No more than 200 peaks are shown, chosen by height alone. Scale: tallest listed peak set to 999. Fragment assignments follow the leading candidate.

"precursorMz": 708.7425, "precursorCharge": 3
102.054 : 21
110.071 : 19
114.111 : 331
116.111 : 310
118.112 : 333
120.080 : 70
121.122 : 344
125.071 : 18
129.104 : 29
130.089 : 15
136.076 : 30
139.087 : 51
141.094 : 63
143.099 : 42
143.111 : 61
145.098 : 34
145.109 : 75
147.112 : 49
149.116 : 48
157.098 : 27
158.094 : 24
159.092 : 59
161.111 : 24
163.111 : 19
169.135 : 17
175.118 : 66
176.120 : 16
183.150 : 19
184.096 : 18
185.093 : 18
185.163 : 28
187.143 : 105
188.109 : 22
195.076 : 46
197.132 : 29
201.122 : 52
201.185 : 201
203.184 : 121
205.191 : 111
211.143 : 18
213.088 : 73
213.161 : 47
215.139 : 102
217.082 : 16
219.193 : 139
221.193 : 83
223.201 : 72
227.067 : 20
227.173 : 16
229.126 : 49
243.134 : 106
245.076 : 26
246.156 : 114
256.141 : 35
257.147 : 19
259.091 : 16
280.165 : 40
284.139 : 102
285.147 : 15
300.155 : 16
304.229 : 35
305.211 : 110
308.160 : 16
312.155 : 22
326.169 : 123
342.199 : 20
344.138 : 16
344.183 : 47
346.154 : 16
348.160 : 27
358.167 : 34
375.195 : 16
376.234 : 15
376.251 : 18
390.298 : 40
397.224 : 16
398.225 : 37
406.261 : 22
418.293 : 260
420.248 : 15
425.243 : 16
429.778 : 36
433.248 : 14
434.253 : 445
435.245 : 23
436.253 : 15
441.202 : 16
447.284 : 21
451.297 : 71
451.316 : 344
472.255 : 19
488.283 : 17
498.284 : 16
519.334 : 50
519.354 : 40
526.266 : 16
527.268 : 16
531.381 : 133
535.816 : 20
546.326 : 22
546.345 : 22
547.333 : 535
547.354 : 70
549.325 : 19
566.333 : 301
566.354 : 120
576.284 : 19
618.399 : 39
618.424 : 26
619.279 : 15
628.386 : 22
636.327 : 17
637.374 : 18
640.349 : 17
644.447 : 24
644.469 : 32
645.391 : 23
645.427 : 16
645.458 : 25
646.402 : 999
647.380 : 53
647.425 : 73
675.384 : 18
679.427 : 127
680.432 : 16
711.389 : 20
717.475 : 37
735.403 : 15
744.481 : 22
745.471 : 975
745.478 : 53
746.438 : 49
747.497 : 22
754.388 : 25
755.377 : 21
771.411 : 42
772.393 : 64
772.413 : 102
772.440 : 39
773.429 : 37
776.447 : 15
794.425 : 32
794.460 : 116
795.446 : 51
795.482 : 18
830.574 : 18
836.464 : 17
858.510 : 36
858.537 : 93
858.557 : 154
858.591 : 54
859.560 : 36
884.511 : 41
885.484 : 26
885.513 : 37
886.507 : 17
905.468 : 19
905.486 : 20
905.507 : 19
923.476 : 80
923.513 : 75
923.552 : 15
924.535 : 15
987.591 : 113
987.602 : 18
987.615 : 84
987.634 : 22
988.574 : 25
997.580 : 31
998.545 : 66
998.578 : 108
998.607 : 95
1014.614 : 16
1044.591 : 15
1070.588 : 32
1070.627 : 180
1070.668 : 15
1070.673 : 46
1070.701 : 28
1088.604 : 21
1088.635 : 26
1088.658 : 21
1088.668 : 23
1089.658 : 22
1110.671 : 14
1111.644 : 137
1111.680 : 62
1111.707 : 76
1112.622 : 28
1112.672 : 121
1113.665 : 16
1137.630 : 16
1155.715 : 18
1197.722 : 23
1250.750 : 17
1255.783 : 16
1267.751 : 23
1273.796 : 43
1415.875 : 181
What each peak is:
451.316,y1 +K[+304.2054]
566.354,y2 +D
679.427,y3 +I
794.460,y4 +D
923.513,y5 +E
1137.630,y7 +TL
434.253,b1 +[+304.2054]-E
547.333,b2 +I
646.402,b3 +V
745.478,b4 +V
858.557,b5 +L
987.591,b6 +E
1088.635,b7 +T
549.325,y2-17
776.447,y4-18
905.486,y5-18
628.386,b3-18
1070.627,b7-18
406.261,a1
519.354,a2
618.424,a3
717.475,a4
326.169,int. LET-18
342.199,int. VLE
344.183,int. LET
102.054,imm. E
305.211,tag ion
114.111,tag reporter
116.111,tag reporter
118.112,tag reporter
121.122,tag reporter
680.432,y3 isotope
859.560,b5 isotope
Proposed peptide: [+304.2054]-EIVVLETLEDIDK[+304.2054]
Probability: 99%
Other candidates: none found
Mods: an iTRAQ 8-plex tag on the N-terminus and an iTRAQ 8-plex tag on K13
Chemical formula: C81[13C]14H162N20[15N]2O31
Mass error: -6.1 ppm
Share of listed intensity explained: 39%
Cleavages seen: 12 of 12
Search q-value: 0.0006
From protein: EF-hand domain-containing protein (RCN1, A0ABI7XJI8)
Protein's organism: Felis catus
Residues whose order the peaks leave open: none

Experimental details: Material from Felis catus was analysed. Conditions of this sample: time: 7 days post-infection. Digestion enzyme: trypsin. These spectra were measured on TripleTOF 5600.